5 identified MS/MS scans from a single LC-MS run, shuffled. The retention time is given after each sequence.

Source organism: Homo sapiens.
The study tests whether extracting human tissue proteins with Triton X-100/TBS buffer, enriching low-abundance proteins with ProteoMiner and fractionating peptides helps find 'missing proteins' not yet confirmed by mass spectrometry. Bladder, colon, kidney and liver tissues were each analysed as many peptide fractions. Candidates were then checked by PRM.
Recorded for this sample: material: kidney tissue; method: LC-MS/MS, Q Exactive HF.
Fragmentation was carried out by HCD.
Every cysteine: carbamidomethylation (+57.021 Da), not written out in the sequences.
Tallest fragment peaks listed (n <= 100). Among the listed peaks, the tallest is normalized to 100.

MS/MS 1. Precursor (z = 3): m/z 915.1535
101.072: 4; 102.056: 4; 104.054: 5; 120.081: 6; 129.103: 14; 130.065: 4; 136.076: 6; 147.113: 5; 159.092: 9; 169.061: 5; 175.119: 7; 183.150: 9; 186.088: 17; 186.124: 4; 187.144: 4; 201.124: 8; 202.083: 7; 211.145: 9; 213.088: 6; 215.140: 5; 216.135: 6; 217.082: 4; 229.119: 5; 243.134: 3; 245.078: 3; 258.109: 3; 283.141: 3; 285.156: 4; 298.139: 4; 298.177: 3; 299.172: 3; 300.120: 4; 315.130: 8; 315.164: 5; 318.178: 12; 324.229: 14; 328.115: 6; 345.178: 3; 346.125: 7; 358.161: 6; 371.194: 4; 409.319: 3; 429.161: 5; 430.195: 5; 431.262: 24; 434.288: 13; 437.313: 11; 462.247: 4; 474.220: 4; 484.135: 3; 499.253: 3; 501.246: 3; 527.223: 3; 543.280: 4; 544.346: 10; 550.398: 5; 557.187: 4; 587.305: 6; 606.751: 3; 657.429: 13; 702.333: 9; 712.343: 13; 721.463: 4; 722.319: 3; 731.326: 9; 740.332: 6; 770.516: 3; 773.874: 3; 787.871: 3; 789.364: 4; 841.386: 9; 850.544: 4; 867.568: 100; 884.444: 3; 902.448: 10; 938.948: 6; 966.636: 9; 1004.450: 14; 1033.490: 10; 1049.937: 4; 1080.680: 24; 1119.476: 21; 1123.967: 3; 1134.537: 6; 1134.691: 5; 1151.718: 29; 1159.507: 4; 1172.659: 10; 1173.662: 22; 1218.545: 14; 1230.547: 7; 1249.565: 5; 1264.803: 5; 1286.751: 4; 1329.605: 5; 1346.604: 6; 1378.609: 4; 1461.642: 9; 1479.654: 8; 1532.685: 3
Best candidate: SKEELDSLMTDETIANVPILILGNK (confident)
Peak annotations: Imm-E = 102.056; Imm-M = 104.054; y1-H2O = 129.103; y1 = 147.113; PI-CO internal = 183.150; AN internal = 186.088; TI-CO internal = 187.144; SL internal = 201.124; PI internal = 211.145; TI internal = 215.140; b2 = 216.135; TD internal = 217.082; LD internal = 229.119; EL internal = 243.134; DE internal = 245.078; ANV internal = 285.156; IAN internal = 299.172; y3 = 318.178; PIL internal = 324.229; TDE-H2O internal = 328.115; b3 = 345.178; TDE internal = 346.125; ELD internal = 358.161; y4 = 431.262; y8^2+ = 434.288; PILI internal = 437.313; b4 = 474.220; y5 = 544.346; PILIL internal = 550.398; b5 = 587.305; y6 = 657.429; b6 = 702.333; b13-H2O^2+ = 731.326; b13^2+ = 740.332; y7 = 770.516; b14-H2O^2+ = 787.871; b7 = 789.364; y8-NH3 = 850.544; y8 = 867.568; b8-H2O = 884.444; b8 = 902.448; b17^2+ = 938.948; y9 = 966.636; b9 = 1033.490; y10 = 1080.680; b10 = 1134.537; y11-NH3 = 1134.691; y11 = 1151.718; b11 = 1249.565; y12 = 1264.803; b12 = 1378.609; b13-H2O = 1461.642; b13 = 1479.654
tR = 101.6 min

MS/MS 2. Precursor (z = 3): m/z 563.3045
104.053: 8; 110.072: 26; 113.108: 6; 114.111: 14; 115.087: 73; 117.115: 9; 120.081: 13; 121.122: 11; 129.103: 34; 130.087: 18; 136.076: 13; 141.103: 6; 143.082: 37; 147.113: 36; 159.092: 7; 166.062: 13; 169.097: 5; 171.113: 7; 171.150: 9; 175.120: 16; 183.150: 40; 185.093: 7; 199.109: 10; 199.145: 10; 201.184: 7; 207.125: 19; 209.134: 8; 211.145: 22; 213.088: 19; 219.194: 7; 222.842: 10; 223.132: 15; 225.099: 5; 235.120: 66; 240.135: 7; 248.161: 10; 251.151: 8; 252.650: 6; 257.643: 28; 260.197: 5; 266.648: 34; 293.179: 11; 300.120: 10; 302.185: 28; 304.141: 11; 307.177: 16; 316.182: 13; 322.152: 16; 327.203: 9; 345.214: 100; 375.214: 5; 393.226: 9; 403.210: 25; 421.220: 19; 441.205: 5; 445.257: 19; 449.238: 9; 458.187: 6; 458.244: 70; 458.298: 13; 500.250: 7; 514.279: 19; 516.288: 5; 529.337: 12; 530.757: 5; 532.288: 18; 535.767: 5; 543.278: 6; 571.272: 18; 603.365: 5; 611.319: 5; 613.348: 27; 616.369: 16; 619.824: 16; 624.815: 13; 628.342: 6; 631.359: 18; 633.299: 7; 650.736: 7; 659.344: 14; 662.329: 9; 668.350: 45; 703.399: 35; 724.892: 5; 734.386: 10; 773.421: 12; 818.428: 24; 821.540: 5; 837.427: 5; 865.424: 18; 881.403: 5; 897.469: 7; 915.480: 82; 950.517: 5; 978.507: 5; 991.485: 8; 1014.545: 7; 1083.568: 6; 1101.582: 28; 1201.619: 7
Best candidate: AAPLPHSVPDSSALPTK (confident)
Peak annotations: Imm-H = 110.072; a2 = 115.087; y1-H2O = 129.103; y1-NH3 = 130.087; AP-CO internal = 141.103; b2 = 143.082; y1 = 147.113; AP internal = 169.097; PT-CO internal = 171.113; PL-CO internal = 183.150; PD-CO internal = 185.093; PT internal = 199.109; PH-CO internal = 207.125; PL internal = 211.145; PD internal = 213.088; HS internal = 225.099; PH internal = 235.120; b3 = 240.135; y2 = 248.161; PDS internal = 300.120; PHS-H2O internal = 304.141; PHS internal = 322.152; y3-H2O = 327.203; y3 = 345.214; PHSV internal = 421.220; PLPH internal = 445.257; y9-H2O^2+ = 449.238; PDSSA internal = 458.187; y9^2+ = 458.244; y4 = 458.298; y5 = 529.337; PLPHS internal = 532.288; PDSSAL internal = 571.272; y6 = 616.369; y12^2+ = 619.824; PLPHSV internal = 631.359; PHSVPD internal = 633.299; y13-H2O^2+ = 659.344; y13^2+ = 668.350; y7 = 703.399; y14^2+ = 724.892; y8 = 818.428; y9-H2O = 897.469; y9 = 915.480; y10 = 1014.545; y11-H2O = 1083.568; y11 = 1101.582
tR = 42.1 min

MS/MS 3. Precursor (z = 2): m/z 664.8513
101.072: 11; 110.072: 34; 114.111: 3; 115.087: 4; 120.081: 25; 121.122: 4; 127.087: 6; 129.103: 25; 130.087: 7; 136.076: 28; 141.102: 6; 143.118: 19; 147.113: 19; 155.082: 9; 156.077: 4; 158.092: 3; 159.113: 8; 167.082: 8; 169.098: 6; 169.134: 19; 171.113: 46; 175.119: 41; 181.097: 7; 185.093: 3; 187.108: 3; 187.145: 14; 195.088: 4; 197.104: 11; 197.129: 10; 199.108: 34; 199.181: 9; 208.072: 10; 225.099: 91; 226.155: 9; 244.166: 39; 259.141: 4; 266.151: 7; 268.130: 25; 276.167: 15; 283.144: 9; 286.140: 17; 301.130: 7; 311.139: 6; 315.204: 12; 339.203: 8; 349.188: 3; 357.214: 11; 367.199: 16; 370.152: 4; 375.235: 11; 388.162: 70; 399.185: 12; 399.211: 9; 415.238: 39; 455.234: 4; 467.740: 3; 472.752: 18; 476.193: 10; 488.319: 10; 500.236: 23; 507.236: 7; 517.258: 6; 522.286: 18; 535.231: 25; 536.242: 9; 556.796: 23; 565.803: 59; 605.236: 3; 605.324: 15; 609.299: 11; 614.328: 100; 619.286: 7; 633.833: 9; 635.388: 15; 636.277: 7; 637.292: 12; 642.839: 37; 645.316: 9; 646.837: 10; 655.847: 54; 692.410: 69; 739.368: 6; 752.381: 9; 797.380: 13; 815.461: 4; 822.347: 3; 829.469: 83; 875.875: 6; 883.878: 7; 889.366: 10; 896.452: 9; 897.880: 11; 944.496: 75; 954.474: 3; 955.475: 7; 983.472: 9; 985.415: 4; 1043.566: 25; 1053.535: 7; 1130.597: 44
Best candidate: TPSVDHGFLVTR (confident)
Peak annotations: Imm-H = 110.072; Imm-F = 120.081; y1-NH3 = 158.092; SV-CO internal = 159.113; PS-H2O internal = 167.082; SV-H2O internal = 169.098; a2 = 171.113; y1 = 175.119; b2-H2O = 181.097; PS internal = 185.093; SV internal = 187.108; HG internal = 195.088; b2 = 199.108; y2-NH3 = 259.141; b3-H2O = 268.130; y2 = 276.167; b3 = 286.140; b4-H2O = 367.199; y3 = 375.235; PSVD internal = 399.185; y7^2+ = 415.238; y8^2+ = 472.752; y4 = 488.319; b5 = 500.236; y9^2+ = 522.286; y10-H2O^2+ = 556.796; y10^2+ = 565.803; y11-H2O^2+ = 605.324; a6 = 609.299; y11^2+ = 614.328; b6-H2O = 619.286; y5 = 635.388; b6 = 637.292; precursor-H2O^2+ = 655.847; y6 = 692.410; y7 = 829.469; y8 = 944.496; b9 = 954.474; y9 = 1043.566; b10 = 1053.535; y10 = 1130.597
tR = 45.9 min

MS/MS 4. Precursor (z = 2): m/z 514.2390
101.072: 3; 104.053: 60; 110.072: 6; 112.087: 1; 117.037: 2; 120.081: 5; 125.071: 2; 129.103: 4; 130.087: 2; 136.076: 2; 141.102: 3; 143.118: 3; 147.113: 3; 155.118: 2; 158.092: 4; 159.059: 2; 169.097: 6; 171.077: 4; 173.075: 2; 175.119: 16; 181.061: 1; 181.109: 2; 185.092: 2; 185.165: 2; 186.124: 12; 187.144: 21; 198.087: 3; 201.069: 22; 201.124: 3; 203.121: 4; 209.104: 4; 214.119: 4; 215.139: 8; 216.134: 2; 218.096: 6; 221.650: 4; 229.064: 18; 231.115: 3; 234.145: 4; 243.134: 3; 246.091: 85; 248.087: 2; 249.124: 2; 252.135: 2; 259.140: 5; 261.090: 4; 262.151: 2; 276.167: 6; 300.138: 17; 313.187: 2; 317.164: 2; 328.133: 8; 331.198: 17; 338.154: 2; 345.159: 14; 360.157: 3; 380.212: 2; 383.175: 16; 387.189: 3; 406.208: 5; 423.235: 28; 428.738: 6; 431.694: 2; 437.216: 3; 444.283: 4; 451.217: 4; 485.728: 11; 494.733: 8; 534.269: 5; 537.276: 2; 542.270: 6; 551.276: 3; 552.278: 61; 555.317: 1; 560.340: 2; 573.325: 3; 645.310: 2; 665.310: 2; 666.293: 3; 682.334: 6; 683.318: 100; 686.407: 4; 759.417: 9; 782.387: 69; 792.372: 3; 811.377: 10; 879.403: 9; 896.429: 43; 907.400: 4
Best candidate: MNVMEFTR (confident)
Peak annotations: Imm-M = 104.053; Imm-R-NH3 = 112.087; Imm-F = 120.081; y1-NH3 = 158.092; y1 = 175.119; NV-CO internal = 186.124; VM-CO internal = 203.121; NV internal = 214.119; a2 = 218.096; b2-NH3 = 229.064; VM internal = 231.115; b2 = 246.091; FT internal = 249.124; y2-NH3 = 259.140; ME internal = 261.090; y2 = 276.167; a3 = 317.164; b3-NH3 = 328.133; b3 = 345.159; VME internal = 360.157; y3-NH3 = 406.208; y3 = 423.235; y4-H2O = 534.269; y4 = 552.278; y5-H2O = 665.310; y5-NH3 = 666.293; y5 = 683.318; y6 = 782.387; y7-NH3 = 879.403; y7 = 896.429
tR = 57.3 min

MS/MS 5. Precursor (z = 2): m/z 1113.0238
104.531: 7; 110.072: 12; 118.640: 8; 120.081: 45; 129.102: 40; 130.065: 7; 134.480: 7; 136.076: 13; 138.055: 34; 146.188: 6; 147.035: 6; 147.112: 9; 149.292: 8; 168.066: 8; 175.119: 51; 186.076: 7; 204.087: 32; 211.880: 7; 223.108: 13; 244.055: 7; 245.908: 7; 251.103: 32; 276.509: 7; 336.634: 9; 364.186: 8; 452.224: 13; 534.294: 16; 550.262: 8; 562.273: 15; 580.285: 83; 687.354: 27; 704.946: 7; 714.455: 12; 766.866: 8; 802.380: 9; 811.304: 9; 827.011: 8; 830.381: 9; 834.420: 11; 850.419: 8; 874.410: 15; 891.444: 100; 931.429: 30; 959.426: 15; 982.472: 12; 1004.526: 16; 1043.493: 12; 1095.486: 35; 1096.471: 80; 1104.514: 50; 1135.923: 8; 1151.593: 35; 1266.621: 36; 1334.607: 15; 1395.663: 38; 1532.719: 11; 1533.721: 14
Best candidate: SYINTNHEDFIGFANAQQR (confident)
Peak annotations: Imm-H = 110.072; Imm-F = 120.081; Imm-Y = 136.076; y1 = 175.119; a2 = 223.108; b2 = 251.103; b3 = 364.186; y6 = 687.354; y13^2+ = 766.866; a7 = 802.380; b7 = 830.381; y7 = 834.420; y15^2+ = 874.410; y8 = 891.444; y16^2+ = 931.429; b8 = 959.426; y9 = 1004.526; precursor-NH3^2+ = 1104.514; y10 = 1151.593; y11 = 1266.621; b11 = 1334.607; y12 = 1395.663; y13 = 1532.719; y13 isotope = 1533.721
tR = 61.5 min